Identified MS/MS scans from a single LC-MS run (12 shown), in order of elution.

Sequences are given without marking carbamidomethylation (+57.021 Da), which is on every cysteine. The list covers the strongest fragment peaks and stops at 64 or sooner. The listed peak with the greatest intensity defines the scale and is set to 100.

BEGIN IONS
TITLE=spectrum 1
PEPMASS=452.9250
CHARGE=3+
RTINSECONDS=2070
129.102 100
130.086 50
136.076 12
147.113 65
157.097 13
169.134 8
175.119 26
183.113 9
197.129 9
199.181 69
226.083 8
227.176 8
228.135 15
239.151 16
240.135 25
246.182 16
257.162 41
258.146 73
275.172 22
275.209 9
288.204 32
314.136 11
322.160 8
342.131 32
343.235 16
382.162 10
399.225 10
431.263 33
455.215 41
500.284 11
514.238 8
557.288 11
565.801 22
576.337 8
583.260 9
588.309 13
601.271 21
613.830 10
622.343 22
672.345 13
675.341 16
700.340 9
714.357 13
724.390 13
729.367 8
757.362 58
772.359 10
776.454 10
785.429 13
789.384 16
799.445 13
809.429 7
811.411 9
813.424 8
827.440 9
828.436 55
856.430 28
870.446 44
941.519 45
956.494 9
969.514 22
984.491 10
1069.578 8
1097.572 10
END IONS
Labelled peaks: 147.11 y1, 275.17 y2, 431.26 y4, 565.80 y10^2, 622.34 y11^2, 227.18 b2, 827.44 b7, 129.10 y1-H2O, 130.09 y1-NH3, 257.16 y2-H2O, 258.15 y2-NH3, 557.29 y10-NH3^2, 613.83 y11-NH3^2, 809.43 b7-H2O, 199.18 a2, 799.45 a7, 514.24 internal NREN
Ranking:
#1 IINRENSVGVQK	very high, 99%
Taxon: Fusobacterium nucleatum
Residues whose order the peaks leave open: N3-S7, G9-V10

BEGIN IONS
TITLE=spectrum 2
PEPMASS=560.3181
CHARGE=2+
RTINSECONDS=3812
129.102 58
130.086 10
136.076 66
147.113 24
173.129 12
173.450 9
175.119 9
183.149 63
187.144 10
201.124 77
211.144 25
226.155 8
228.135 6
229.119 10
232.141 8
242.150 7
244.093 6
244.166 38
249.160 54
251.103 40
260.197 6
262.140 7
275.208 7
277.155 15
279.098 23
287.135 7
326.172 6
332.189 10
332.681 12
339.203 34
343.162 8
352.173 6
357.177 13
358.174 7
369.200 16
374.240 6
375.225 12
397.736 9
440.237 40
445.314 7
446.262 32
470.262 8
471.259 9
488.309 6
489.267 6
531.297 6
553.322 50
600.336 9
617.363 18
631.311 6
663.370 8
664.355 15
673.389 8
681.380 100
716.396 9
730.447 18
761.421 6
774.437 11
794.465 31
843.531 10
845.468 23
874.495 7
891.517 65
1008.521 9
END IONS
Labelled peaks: 175.12 y1, 232.14 y2, 369.20 y3, 440.24 y4, 553.32 y5, 681.38 y6, 794.47 y7, 397.74 y7^2, 891.52 y8, 446.26 y8^2, 229.12 b2, 326.17 b3, 352.17 y3-NH3, 664.36 y6-NH3, 332.68 y6-NH3^2, 874.50 y8-NH3, 663.37 b6-NH3, 201.12 a2, 339.20 internal PIQ
Ranking:
#1 DIPIQIAHGR	very high, 99%
Taxon: Fusobacterium nucleatum
Residues whose order the peaks leave open: D1-I2
Likely co-fragmented peptide: IYATGQILDK/2 at m/z 561.32, with 147.11 y1, 262.14 y2, 277.16 b2, 375.23 y3, 488.31 y4, 673.39 y6, 774.44 y7

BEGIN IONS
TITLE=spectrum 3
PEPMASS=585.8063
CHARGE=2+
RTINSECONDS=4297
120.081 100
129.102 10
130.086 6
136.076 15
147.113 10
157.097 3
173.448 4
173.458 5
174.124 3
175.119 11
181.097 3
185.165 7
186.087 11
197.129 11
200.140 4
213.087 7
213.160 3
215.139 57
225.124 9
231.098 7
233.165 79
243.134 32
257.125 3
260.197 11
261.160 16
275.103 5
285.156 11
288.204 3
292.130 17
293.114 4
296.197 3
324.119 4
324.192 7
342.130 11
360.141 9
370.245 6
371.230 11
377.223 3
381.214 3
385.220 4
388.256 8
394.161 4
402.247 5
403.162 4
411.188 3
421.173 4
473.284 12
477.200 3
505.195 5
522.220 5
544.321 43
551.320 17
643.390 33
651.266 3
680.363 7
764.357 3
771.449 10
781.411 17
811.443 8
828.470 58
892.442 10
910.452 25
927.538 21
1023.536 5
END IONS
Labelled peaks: 147.11 y1, 260.20 y2, 388.26 y3, 551.32 y4, 680.36 y5, 781.41 y6, 910.45 y7, 1023.54 y8, 261.16 b2, 129.10 y1-H2O, 130.09 y1-NH3, 370.25 y3-H2O, 371.23 y3-NH3, 892.44 y7-H2O, 233.17 a2, 213.09 internal ET-H2O, 215.14 internal LE-CO, 225.12 internal LE-H2O, 231.10 internal ET, 243.13 internal LE, 275.10 internal EY-H2O, 292.13 internal YQ, 293.11 internal EY, 342.13 internal ETE-H2O, 360.14 internal ETE, 394.16 internal TEY, 403.16 internal EYQ-H2O, 421.17 internal EYQ, 522.22 internal TEYQ, 120.08 imm F, 136.08 imm Y
Ranking:
#1 FLETEYQLK	very high, 99%
Taxon: Fusobacterium nucleatum
Residues whose order the peaks leave open: none

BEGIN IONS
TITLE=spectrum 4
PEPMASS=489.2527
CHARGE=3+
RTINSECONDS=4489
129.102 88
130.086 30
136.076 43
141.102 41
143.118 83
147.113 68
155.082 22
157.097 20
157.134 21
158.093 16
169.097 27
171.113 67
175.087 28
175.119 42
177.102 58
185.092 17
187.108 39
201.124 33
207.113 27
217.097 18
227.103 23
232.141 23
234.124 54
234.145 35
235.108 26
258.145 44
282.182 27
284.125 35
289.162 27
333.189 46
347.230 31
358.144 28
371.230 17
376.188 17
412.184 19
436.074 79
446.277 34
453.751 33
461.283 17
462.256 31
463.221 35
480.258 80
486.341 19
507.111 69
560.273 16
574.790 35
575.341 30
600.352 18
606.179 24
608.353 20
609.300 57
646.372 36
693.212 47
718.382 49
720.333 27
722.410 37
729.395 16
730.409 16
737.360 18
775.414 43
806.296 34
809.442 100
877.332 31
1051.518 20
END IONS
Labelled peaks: 175.12 y1, 232.14 y2, 333.19 y3, 480.26 y4, 609.30 y5, 737.36 y6, 446.28 b4, 600.35 b6, 729.40 b7, 158.09 y1-NH3, 720.33 y6-NH3, 282.18 b3-NH3, 141.10 b3-H2O^2, 284.13 internal PGE, 412.18 internal PGEQ
Ranking:
#1 KLGFPGEQEFTGR	very high, 99%
Taxon: Fusobacterium nucleatum
Residues whose order the peaks leave open: K1-F4, P5-G6

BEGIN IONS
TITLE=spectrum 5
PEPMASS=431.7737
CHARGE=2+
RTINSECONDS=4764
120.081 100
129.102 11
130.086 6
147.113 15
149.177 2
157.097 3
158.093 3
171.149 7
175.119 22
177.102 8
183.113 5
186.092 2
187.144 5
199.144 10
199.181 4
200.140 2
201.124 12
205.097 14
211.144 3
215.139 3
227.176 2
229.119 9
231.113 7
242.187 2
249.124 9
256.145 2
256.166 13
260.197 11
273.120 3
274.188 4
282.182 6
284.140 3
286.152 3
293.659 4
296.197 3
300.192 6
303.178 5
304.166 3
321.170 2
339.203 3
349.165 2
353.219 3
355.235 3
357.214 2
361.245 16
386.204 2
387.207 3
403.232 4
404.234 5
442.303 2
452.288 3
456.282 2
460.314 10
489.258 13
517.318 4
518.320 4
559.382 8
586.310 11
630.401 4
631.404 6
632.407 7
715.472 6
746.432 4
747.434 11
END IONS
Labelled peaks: 147.11 y1, 260.20 y2, 361.25 y3, 460.31 y4, 559.38 y5, 715.47 y7, 205.10 b2, 304.17 b3, 403.23 b4, 129.10 y1-H2O, 130.09 y1-NH3, 242.19 y2-H2O, 442.30 y4-H2O, 286.15 b3-H2O, 177.10 a2, 157.10 internal GV, 171.15 internal VV-CO, 183.11 internal VT-H2O, 187.14 internal TL-CO, 199.14 internal VV, 201.12 internal VT, 215.14 internal TL, 256.17 internal GVV, 282.18 internal VVT-H2O, 300.19 internal VVT, 355.24 internal GVVV, 120.08 imm F
Ranking:
#1 FGVVVTLK	very high, 99%
Taxon: Fusobacterium nucleatum
Residues whose order the peaks leave open: none

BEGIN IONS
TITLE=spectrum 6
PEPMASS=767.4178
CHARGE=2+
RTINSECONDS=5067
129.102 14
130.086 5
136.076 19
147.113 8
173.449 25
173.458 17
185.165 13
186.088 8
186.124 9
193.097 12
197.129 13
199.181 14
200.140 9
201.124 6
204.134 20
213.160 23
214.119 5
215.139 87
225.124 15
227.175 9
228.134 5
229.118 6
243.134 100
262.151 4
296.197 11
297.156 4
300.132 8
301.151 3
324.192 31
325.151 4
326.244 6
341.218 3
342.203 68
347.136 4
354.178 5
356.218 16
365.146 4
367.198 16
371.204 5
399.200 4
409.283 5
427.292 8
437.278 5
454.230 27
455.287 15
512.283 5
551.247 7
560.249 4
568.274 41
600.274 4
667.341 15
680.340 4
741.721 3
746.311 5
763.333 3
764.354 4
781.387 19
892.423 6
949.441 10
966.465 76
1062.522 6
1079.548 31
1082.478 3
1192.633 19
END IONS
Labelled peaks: 147.11 y1, 204.13 y2, 367.20 y3, 454.23 y4, 568.27 y5, 667.34 y6, 781.39 y7, 966.47 y9, 1079.55 y10, 1192.63 y11, 243.13 b2, 342.20 b3, 455.29 b4, 129.10 y1-H2O, 130.09 y1-NH3, 186.12 y2-H2O, 551.25 y5-NH3, 764.35 y7-NH3, 892.42 y8-NH3, 949.44 y9-NH3, 1062.52 y10-NH3, 225.12 b2-H2O, 324.19 b3-H2O, 437.28 b4-H2O, 215.14 a2, 427.29 a4, 185.17 internal IV-CO, 186.09 internal GQ, 199.18 internal LL-CO, 213.16 internal IV, 214.12 internal NV, 227.18 internal LL, 300.13 internal GQN, 301.15 internal VNS, 326.24 internal IVL, 347.14 internal NSY-H2O, 365.15 internal NSY, 399.20 internal GQNV, 136.08 imm Y
Ranking:
#1 EIVLLGQNVNSYGK	very high, 99%
Taxon: Fusobacterium nucleatum
Residues whose order the peaks leave open: E1-I2, G6-Q7

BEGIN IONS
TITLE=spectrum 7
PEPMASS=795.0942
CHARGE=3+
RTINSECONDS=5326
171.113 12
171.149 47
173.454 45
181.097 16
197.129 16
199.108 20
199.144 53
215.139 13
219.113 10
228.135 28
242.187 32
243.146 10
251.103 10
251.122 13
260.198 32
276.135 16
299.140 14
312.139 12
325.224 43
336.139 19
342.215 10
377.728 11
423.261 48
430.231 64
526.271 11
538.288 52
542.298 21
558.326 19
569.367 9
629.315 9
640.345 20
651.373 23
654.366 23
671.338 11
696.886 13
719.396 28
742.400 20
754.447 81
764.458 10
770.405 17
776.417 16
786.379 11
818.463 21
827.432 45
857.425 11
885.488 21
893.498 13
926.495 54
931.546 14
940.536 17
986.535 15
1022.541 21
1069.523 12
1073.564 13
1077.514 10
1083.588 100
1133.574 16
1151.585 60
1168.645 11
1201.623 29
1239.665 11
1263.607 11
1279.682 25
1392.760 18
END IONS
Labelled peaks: 430.23 y4, 558.33 y5, 754.45 y7, 377.73 y7^2, 885.49 y8, 986.54 y9, 1083.59 y10, 542.30 y10^2, 243.15 b2, 342.22 b3, 671.34 b6, 770.41 b7, 827.43 b8, 926.50 b9, 1073.56 b10, 1201.62 b12, 228.14 internal AVG, 276.14 internal FAG, 325.22 internal PVK, 526.27 internal PTMPV, 654.37 internal PTMPVK
Ranking:
#1 NKVEEAVGVFAGVPTMPVKPGEK	very high, 99%
Taxon: Fusobacterium nucleatum
Residues whose order the peaks leave open: N1-K2, E4-A6, A11-G12, P17-V18, P20-K23

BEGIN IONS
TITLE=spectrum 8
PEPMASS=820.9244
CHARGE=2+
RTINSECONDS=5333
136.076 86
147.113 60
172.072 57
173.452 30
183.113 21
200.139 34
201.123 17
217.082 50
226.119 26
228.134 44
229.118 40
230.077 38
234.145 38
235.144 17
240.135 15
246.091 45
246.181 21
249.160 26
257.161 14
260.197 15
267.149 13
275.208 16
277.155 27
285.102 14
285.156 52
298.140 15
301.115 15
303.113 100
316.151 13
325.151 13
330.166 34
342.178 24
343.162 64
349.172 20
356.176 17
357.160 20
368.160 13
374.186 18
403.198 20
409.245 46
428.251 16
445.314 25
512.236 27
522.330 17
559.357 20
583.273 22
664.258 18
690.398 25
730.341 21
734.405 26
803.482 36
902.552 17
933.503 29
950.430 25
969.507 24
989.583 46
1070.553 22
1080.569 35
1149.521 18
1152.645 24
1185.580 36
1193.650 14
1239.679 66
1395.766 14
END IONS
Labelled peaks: 147.11 y1, 275.21 y2, 445.31 y4, 559.36 y5, 690.40 y6, 803.48 y7, 902.55 y8, 989.58 y9, 1152.65 y10, 1239.68 y11, 1395.77 y13, 246.09 b2, 303.11 b3, 285.10 b3-H2O, 285.16 internal NGL, 136.08 imm Y
Ranking:
#1 MNGVSYSVLMNGLKK	high, 90%
Taxon: Fusobacterium nucleatum
Residues whose order the peaks leave open: M1-N2, G12-L13

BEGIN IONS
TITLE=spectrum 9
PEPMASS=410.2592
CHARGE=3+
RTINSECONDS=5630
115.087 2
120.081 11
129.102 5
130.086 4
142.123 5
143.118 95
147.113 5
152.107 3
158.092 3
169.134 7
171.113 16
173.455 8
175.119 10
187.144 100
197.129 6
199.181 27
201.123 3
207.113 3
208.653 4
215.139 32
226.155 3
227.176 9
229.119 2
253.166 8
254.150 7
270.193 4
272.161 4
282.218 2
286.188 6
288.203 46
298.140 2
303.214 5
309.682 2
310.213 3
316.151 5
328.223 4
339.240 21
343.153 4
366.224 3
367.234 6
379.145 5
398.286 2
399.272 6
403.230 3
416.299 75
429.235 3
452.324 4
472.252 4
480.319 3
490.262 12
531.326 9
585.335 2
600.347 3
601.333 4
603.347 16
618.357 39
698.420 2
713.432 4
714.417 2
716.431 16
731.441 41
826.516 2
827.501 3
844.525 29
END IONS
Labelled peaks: 147.11 y1, 303.21 y2, 416.30 y3, 208.65 y3^2, 531.33 y4, 618.36 y5, 309.68 y5^2, 731.44 y6, 366.22 y6^2, 844.53 y7, 171.11 b2, 272.16 b3, 129.10 y1-H2O, 130.09 y1-NH3, 286.19 y2-NH3, 398.29 y3-H2O, 399.27 y3-NH3, 600.35 y5-H2O, 601.33 y5-NH3, 713.43 y6-H2O, 714.42 y6-NH3, 826.52 y7-H2O, 827.50 y7-NH3, 254.15 b3-H2O, 367.23 b4-H2O, 480.32 b5-H2O, 143.12 a2, 187.14 internal LT-CO, 197.13 internal LT-H2O, 199.18 internal II-CO, 201.12 internal LS, 215.14 internal LT, 227.18 internal II, 229.12 internal DL, 270.19 internal LR, 298.14 internal LSD-H2O, 310.21 internal LTI-H2O, 316.15 internal LSD, 328.22 internal LTI, 429.24 internal ILSD, 472.25 internal SDLR
Ranking:
#1 GLTIILSDLRK	very high, 99%
Taxon: Fusobacterium nucleatum
Residues whose order the peaks leave open: G1-L2

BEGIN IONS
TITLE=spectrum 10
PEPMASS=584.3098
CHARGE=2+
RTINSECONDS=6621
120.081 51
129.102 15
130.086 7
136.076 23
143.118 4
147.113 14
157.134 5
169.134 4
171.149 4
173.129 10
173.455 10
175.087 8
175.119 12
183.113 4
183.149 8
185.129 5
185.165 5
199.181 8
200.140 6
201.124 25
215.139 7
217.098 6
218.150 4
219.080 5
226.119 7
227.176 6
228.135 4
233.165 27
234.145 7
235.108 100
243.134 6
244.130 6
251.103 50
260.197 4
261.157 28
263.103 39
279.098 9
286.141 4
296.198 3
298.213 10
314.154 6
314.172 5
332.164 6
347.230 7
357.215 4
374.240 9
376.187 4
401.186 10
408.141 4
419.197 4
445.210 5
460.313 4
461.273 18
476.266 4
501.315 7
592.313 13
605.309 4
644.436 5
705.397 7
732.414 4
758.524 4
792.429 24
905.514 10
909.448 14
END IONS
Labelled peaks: 147.11 y1, 261.16 y2, 374.24 y3, 461.27 y4, 592.31 y5, 705.40 y6, 792.43 y7, 905.51 y8, 263.10 b2, 376.19 b3, 129.10 y1-H2O, 130.09 y1-NH3, 244.13 y2-NH3, 357.22 y3-NH3, 445.21 b4-H2O, 235.11 a2, 173.13 internal LS-CO, 183.11 internal LS-H2O, 200.14 internal IN-CO, 201.12 internal LS, 219.08 internal MS, 228.14 internal IN, 314.15 internal SLM-H2O, 332.16 internal SLM, 419.20 internal SLMS, 120.08 imm F
Ranking:
#1 DFLSLMSINK	very high, 99%
Taxon: Fusobacterium nucleatum
Residues whose order the peaks leave open: D1-F2
Likely co-fragmented peptide: DYELALLLSK/2 at m/z 582.83, with 234.15 y2, 279.10 b2, 347.23 y3, 408.14 b3, 460.31 y4, 644.44 y6

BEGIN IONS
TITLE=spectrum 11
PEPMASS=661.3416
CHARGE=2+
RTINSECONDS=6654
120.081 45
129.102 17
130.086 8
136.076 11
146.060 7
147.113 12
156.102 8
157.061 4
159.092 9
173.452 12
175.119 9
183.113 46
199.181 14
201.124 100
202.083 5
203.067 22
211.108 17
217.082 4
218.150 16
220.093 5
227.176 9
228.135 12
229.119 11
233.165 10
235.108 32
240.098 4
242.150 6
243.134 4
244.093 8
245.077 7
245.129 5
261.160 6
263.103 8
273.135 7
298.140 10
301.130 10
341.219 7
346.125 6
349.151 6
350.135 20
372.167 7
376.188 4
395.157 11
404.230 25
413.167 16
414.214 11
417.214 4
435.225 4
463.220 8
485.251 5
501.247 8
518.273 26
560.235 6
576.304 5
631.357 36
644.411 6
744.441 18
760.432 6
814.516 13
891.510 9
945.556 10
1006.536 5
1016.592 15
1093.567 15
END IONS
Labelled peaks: 147.11 y1, 218.15 y2, 404.23 y3, 518.27 y4, 631.36 y5, 744.44 y6, 891.51 y7, 1006.54 y8, 1093.57 y9, 229.12 b2, 129.10 y1-H2O, 130.09 y1-NH3, 501.25 y4-NH3, 211.11 b2-H2O, 298.14 b3-H2O, 413.17 b4-H2O, 560.24 b5-H2O, 201.12 a2, 199.18 internal IL-CO, 203.07 internal SD, 227.18 internal IL, 228.14 internal LN, 233.17 internal FI-CO, 235.11 internal DF-CO, 261.16 internal FI, 263.10 internal DF, 273.14 internal NW-CO, 301.13 internal NW, 341.22 internal ILN, 350.14 internal SDF, 372.17 internal NWA, 376.19 internal DFI, 414.21 internal LNW, 463.22 internal SDFI, 485.25 internal LNWA, 120.08 imm F, 159.09 imm W
Ranking:
#1 EVSDFILNWAK	very high, 99%
Taxon: Fusobacterium nucleatum
Residues whose order the peaks leave open: E1-V2

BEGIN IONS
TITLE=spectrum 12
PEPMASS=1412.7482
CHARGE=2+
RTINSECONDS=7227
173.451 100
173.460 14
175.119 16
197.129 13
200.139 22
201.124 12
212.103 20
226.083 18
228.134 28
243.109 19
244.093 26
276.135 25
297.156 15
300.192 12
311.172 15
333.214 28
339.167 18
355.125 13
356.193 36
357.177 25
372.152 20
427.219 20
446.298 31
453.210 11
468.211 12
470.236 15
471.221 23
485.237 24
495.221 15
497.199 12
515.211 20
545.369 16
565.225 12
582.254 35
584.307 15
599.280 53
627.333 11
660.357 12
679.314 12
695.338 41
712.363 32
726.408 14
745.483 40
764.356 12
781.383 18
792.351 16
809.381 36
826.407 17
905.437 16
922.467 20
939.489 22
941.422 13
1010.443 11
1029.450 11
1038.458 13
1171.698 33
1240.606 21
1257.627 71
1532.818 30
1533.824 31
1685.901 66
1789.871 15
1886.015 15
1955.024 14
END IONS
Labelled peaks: 333.21 y3, 446.30 y4, 545.37 y5, 745.48 y7, 1171.70 y11, 1685.90 y16, 1886.02 y18, 228.13 b2, 356.19 b3, 470.24 b4, 599.28 b5, 712.36 b6, 826.41 b7, 939.49 b8, 339.17 b3-NH3, 453.21 b4-NH3, 582.25 b5-NH3, 695.34 b6-NH3, 809.38 b7-NH3, 922.47 b8-NH3, 200.14 a2, 201.12 internal IS, 212.10 internal NP, 226.08 internal NE-H2O, 243.11 internal QN, 244.09 internal NE, 300.19 internal SLV, 357.18 internal NEL, 372.15 internal QNE, 427.22 internal SIPE, 471.22 internal NELN, 485.24 internal LQNE, 515.21 internal PESSN, 627.33 internal PLTDSL
Ranking:
#1 NLQNELNISIPESSNPLTDSLVISVK	very high, 99%
Taxon: Fusobacterium nucleatum
Residues whose order the peaks leave open: N1-L2, S9-I10, P11-N15, P16-D19, S20-L21, S24-K26

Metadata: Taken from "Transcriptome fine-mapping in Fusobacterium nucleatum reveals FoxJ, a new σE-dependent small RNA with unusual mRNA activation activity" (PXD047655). Sample source (organism): Fusobacterium nucleatum subsp. nucleatum ATCC 23726. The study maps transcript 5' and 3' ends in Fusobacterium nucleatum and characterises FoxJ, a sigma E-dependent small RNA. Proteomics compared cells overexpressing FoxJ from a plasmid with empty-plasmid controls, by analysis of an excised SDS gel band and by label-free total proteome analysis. Recorded for this sample: strain: ATCC 23726; material: cells; genome: NZ_CP028109.1. Proteolysis was carried out with trypsin. Fragmentation by HCD; spectra measured on Orbitrap Fusion.